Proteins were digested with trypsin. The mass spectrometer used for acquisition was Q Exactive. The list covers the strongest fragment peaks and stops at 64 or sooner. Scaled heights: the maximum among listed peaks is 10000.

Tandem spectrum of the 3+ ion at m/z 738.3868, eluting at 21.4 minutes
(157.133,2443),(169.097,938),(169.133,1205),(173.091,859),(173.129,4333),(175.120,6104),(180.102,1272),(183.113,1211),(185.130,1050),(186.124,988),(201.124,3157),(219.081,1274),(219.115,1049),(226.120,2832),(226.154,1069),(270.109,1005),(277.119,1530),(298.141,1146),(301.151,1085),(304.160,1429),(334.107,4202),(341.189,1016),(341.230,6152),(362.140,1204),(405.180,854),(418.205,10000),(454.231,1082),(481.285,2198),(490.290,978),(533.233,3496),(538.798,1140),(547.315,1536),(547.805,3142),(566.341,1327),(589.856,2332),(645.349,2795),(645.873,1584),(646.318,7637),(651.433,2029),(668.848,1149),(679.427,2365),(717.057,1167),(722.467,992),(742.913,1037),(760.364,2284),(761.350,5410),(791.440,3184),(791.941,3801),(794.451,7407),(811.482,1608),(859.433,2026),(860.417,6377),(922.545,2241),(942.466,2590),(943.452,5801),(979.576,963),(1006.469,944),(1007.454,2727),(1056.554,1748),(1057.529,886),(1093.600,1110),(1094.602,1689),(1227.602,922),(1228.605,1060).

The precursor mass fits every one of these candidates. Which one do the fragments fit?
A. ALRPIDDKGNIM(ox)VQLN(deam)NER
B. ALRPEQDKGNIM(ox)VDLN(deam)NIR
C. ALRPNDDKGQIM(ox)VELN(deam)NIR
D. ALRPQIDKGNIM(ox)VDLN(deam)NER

D = ALRPQIDKGNIM(ox)VDLN(deam)NER. Count of matched b and y ions: 7 for A, 3 for B, 3 for C and 18 for D.

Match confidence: fairly high
Alternative assignments: ALRPQIDKGNIM(ox)VDLNN(deam)ER (very low)
Assigned peaks (best match): 175.120 y1 | 304.160 y2 | 418.205 y3 | 533.233 y4 | 646.318 y5 | 761.350 y6 | 860.417 y7 | 1007.454 y8 | 185.130 b2 | 341.230 b3 | 566.341 b5 | 679.427 b6 | 794.451 b7 | 922.545 b8 | 979.576 b9 | 490.290 b9++ | 1093.600 b10 | 547.315 b10++ | 943.452 y8-CH4SO | 1227.602 y11-CH4SO | 481.285 b9-H2O++ | 538.798 b10-NH3++ | 668.848 b12-NH3++ | 157.133 a2 | 651.433 a6 | 717.057 precursor-CH4SO+++ | 186.124 internal KG | 226.120 internal PQ | 301.151 internal DKG | 362.140 internal M(ox)VD | 454.231 internal PQID | 1228.605 y11-CH4SO isotope